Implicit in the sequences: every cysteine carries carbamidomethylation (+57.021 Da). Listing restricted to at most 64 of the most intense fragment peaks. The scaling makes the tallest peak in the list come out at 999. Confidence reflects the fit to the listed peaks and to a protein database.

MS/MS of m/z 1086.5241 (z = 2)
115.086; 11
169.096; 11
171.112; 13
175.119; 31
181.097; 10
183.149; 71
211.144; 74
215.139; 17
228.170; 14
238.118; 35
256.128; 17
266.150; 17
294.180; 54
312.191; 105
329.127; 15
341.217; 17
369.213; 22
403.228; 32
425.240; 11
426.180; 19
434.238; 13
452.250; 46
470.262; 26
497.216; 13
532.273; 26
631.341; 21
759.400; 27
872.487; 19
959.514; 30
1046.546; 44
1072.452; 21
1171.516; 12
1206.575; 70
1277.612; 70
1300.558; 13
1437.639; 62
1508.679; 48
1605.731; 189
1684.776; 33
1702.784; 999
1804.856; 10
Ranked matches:
1. GTPLTPPACACSSLQVEVER (prob. 99%)
Chemical formula: C90H150N26O32S2
Monoisotopic mass: 2171.0351 Da
Explained intensity: 95%
Backbone bonds with an ion: 16 of 19
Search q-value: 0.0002
Observed mass: 2171.034 Da
Fragment ions:
175.119: y(1)
403.228: y(3)
532.273: y(4)
631.341: y(5)
759.400: y(6)
872.487: y(7)
959.514: y(8)
1046.546: y(9)
1206.575: y(10)
1277.612: y(11)
1437.639: y(12)
1508.679: y(13)
1605.731: y(14)
1702.784: y(15)
256.128: b(3)
369.213: b(4)
470.262: b(5)
1300.558: b(13)
1684.776: y(15)-H2O
238.118: b(3)-H2O
452.250: b(5)-H2O
341.217: a(4)
169.096: int(PA)
183.149: int(PL-CO)
211.144: int(PL)
215.139: int(LT)
266.150: int(PPA)
294.180: int(TPL-H2O)
312.191: int(TPL)
329.127: int(PAC)
426.180: int(PPAC)
497.216: int(PPACA)

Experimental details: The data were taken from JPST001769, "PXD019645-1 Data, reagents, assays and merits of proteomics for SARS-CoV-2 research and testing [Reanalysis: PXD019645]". For digestion, trypsin was used. Spectra were acquired on Orbitrap Fusion Lumos.